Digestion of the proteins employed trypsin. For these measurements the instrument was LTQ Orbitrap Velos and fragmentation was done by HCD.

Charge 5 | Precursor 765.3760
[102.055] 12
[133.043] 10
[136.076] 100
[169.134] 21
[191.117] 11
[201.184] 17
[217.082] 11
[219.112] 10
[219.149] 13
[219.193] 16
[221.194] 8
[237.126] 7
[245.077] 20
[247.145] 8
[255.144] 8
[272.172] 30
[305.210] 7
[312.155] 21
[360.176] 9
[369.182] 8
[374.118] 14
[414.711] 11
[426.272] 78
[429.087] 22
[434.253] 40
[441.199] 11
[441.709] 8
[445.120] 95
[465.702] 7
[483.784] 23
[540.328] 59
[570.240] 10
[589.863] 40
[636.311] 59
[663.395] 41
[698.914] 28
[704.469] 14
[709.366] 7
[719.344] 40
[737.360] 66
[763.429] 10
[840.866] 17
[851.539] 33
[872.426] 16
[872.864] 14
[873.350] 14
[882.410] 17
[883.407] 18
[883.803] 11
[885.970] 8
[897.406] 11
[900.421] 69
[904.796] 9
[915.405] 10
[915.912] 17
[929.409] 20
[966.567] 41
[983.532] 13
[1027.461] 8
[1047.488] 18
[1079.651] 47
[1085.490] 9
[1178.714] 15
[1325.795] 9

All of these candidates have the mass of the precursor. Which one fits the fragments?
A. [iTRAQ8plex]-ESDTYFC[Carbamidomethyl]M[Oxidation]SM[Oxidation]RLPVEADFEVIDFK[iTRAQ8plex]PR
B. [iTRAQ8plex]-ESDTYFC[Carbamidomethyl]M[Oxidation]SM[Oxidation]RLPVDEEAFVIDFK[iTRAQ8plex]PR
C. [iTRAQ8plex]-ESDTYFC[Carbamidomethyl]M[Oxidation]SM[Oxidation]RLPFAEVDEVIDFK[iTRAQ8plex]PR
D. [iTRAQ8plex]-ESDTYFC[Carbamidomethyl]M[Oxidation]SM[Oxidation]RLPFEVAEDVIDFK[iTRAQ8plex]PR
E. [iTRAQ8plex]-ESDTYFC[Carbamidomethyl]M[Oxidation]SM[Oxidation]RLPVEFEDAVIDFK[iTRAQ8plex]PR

B, that is, [iTRAQ8plex]-ESDTYFC[Carbamidomethyl]M[Oxidation]SM[Oxidation]RLPVDEEAFVIDFK[iTRAQ8plex]PR.

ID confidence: near certain, 99%
Ion assignments: Y immonium 136.076; y_4++ 426.272; b_5 900.421; b_4 737.360; y_6++ 540.328; b_3 636.311; y_6 1079.651; y_5 966.567; y_8++ 663.395; y_7++ 589.863; b_4-H2O 719.344; b_1 434.253; y_4 851.539; y_2 272.172; y_9++ 698.914; y_5++ 483.784; internal PVD 312.155; internal DE 245.077; b_12++ 929.409; b_6 1047.488; b_5-H2O iso1 883.407; b_5-H2O 882.410; a_5 872.426; y_7 1178.714; y_3 704.469; internal DEE 374.118; b_11++ 872.864; internal FV-CO 219.149; y_14++ 983.532; E immonium 102.055; internal DT 217.082; internal AF-CO 191.117; internal PVDE 441.199; y_10++ 763.429; C(cam) immonium 133.043; internal AF 219.112; internal PVDEE 570.240; y_8 1325.795; internal FV 247.145; y_2-NH3 255.144; b_14++ 1027.461; a_4 709.366; whole tag 305.210